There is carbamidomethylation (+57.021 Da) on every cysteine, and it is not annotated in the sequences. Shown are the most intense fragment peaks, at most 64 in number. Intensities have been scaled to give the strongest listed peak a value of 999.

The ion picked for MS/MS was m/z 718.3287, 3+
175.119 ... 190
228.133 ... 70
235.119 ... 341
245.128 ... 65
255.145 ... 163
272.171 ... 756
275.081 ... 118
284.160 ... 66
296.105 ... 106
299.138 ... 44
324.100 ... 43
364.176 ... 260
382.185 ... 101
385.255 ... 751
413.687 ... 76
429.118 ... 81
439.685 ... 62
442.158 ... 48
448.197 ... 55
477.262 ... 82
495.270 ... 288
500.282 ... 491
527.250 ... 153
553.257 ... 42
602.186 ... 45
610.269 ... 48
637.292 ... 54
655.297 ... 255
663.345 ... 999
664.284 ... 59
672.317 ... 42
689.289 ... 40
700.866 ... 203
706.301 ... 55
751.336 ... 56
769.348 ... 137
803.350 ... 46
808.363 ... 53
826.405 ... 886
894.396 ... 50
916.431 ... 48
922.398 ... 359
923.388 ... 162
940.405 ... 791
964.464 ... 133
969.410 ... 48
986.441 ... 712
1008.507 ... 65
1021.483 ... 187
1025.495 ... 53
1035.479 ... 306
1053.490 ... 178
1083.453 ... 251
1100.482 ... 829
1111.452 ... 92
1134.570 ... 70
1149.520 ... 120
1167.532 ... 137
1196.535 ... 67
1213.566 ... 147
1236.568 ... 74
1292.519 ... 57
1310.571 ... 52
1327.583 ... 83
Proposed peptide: HPFICNGNLNCYYDIPR - high, 99%
Formula: C95H137N27O27S2
Explained intensity: 86%
Backbone bonds with an ion: 15 of 16
Peak identities: y1 at 175.119, NL internal at 228.133, b2 at 235.119, PF internal at 245.128, y2-17 at 255.145, y2 at 272.171, CN internal at 275.081, CY-28 internal at 296.105, CY internal at 324.100, b3-18 at 364.176, b3 at 382.185, y3 at 385.255, b7^2 at 413.687, YYD internal at 442.158, b4-18 at 477.262, b4 at 495.270, y4 at 500.282, b9^2 at 527.250, b5-18 at 637.292, b5 at 655.297, y5 at 663.345, b11^2 at 664.284, b6-18 at 751.336, b6 at 769.348, y6 at 826.405, b8-18 at 922.398, b8-17 at 923.388, b8 at 940.405, y7-17 at 969.410, y7 at 986.441, a9 at 1025.495, b9-18 at 1035.479, b9 at 1053.490, y8-17 at 1083.453, y8 at 1100.482, b10-18 at 1149.520, b10 at 1167.532, y9-17 at 1196.535, y9 at 1213.566, y10-17 at 1310.571

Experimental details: The sample is from Sordaria macrospora. Protease: trypsin.